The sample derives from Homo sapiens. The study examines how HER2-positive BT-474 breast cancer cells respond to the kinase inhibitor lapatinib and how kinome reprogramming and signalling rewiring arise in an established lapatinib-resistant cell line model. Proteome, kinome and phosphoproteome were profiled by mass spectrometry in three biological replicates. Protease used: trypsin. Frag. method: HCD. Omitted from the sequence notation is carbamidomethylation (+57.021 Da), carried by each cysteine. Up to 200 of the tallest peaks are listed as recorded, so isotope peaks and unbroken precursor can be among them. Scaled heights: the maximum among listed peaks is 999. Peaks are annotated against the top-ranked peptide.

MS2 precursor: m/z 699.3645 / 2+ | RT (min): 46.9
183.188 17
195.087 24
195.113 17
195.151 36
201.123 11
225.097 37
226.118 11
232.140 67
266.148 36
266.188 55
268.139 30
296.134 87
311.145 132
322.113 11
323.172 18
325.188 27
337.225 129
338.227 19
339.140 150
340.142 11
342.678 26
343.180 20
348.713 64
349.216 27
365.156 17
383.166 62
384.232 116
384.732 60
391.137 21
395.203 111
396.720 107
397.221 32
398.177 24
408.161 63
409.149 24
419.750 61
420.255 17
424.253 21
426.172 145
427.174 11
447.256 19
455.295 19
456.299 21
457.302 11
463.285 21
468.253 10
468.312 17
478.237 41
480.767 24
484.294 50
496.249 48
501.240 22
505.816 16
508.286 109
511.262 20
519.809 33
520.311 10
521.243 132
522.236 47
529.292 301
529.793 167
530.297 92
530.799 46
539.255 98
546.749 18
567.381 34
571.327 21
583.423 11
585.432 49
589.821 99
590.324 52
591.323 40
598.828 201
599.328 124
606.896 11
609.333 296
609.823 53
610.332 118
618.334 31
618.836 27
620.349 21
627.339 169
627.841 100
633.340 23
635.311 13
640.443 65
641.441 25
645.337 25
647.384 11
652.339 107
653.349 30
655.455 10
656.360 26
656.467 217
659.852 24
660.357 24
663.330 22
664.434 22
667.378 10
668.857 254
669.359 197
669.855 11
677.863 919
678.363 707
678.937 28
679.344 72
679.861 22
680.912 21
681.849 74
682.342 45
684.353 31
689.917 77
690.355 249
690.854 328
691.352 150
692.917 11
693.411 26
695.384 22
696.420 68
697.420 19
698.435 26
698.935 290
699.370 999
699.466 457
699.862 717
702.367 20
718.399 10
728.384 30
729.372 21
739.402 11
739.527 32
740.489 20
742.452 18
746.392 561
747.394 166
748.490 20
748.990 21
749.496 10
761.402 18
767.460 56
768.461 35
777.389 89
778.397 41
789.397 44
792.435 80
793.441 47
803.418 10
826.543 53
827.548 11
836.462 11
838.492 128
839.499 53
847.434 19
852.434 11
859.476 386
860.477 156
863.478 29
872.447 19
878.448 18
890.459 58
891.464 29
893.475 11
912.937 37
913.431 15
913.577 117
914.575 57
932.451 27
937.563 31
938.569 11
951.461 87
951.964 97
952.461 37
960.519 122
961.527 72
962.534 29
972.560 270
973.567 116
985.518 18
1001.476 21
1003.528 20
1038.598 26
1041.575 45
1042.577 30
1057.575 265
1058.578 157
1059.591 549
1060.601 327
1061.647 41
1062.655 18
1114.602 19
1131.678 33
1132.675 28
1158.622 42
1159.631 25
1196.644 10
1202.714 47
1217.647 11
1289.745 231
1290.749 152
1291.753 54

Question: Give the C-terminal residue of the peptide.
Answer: The residue is arginine (R).

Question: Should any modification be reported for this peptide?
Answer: Yes, carbamylation on the N-terminus.

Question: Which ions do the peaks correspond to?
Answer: 232.140 [y2] | 395.203 [y3] | 508.286 [y4] | 609.333 [y5] | 746.392 [y6] | 859.476 [y7] | 972.560 [y8] | 1059.591 [y9] | 1196.644 [y10] | 598.828 [y10^2] | 627.339 [y11^2] | 339.140 [b3] | 426.172 [b4] | 539.255 [b5] | 652.339 [b6] | 789.397 [b7] | 1003.528 [b9] | 728.384 [y6-18] | 729.372 [y6-17] | 1041.575 [y9-18] | 589.821 [y10-18^2] | 618.334 [y11-18^2] | 408.161 [b4-18] | 521.243 [b5-18] | 985.518 [b9-18] | 311.145 [a3] | 398.177 [a4] | 511.262 [a5] | 761.402 [a7] | 690.355 [p-18^2] | 690.854 [p-17^2] | 699.370 [p^2] | 195.087 [internal GH] | 201.123 [internal SL] | 225.097 [internal HS] | 340.142 [b3 M+1] | 427.174 [b4 M+1] | 590.324 [y10-18^2 M+1] | 599.328 [y10^2 M+1] | 610.332 [y5 M+1] | 618.836 [y11-18^2 M+1] | 627.841 [y11^2 M+1] | 691.352 [p-17^2 M+1] | 747.394 [y6 M+1] | 860.477 [y7 M+1] | 973.567 [y8 M+1] | 1042.577 [y9-18 M+1] | 1060.601 [y9 M+1]

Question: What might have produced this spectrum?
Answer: (carb)-TGHSLLHTLYGR
Posterior probability: 0.99